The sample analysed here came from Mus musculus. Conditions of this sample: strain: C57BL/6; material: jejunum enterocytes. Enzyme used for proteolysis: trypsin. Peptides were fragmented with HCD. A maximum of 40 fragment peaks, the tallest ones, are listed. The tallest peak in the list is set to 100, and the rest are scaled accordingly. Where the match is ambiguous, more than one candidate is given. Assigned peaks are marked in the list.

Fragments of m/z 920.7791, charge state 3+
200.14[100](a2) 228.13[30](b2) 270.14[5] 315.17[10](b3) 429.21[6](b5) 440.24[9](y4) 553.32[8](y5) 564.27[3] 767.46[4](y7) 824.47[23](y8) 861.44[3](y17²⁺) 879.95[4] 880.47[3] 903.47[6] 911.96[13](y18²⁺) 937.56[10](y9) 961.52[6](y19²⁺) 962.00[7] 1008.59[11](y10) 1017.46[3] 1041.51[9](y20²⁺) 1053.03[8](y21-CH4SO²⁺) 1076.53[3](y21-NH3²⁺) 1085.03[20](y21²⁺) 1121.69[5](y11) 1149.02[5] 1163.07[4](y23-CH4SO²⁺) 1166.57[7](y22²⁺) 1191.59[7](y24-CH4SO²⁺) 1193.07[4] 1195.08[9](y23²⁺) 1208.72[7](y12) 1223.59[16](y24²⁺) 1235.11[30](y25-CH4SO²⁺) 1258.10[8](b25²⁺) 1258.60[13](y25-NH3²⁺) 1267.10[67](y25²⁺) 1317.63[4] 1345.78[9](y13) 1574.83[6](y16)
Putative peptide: [+57.0215]-AVSGGYSC[+57.0215]VTM[+15.9949]GGDHSLAIGTIIGHAR, leaning, 70%
Observed mass: 2759.315 Da